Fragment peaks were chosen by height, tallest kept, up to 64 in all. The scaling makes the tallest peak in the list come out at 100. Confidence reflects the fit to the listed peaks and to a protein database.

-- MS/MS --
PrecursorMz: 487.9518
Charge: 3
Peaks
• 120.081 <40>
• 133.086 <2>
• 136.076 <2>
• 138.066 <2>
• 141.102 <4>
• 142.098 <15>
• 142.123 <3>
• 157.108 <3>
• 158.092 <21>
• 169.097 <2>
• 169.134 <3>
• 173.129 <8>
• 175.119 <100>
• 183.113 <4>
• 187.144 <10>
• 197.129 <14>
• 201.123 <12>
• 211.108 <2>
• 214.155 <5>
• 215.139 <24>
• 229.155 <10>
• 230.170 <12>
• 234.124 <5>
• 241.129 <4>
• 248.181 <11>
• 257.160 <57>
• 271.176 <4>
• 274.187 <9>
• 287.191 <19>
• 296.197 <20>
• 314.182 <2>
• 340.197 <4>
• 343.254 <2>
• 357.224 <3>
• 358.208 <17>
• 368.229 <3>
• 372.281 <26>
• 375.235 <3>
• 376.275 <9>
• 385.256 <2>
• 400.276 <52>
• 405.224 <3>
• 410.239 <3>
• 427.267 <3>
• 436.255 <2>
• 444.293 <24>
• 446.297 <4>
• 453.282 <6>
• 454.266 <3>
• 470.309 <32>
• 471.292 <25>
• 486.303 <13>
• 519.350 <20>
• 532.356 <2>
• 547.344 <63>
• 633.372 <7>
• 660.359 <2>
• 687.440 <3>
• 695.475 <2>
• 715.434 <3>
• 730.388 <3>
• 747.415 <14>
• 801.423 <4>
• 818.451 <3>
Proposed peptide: [TMT6plex]-GLFPANFTRPI
Reliability: toss-up
Lower-ranked matches: [TMT6plex]-GLFPANFTRPL - toss-up
Peak labels (top candidate):
  229.155 y2 +PI
  385.256 y3 +R
  486.303 y4 +T
  633.372 y5 +F
  747.415 y6 +N
  818.451 y7 +A
  287.191 b1 +[TMT6plex]-G
  400.276 b2 +L
  547.344 b3 +F
  715.434 b5 +PA
  368.229 y3-NH3
  730.388 y6-NH3
  801.423 y7-NH3
  372.281 a2
  519.350 a3
  687.440 a5
  405.224 int(FTR)
  120.081 immonium F
  230.170 whole tag

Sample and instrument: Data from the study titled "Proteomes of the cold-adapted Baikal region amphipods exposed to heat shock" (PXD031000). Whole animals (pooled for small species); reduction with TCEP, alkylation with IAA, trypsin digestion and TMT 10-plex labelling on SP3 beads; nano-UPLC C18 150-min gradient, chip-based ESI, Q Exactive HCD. Sample details: organism: Eulimnogammarus cyaneus; material: whole body; mixed conditions: heat shock (24.6 °C, 24 h), control 6 °C before and after exposition, pooled reference. Digestion enzyme: trypsin. Instrument used: Q Exactive. The peak lists were processed by MaxQuant, which moves fragments of known charge to their 1+ m/z.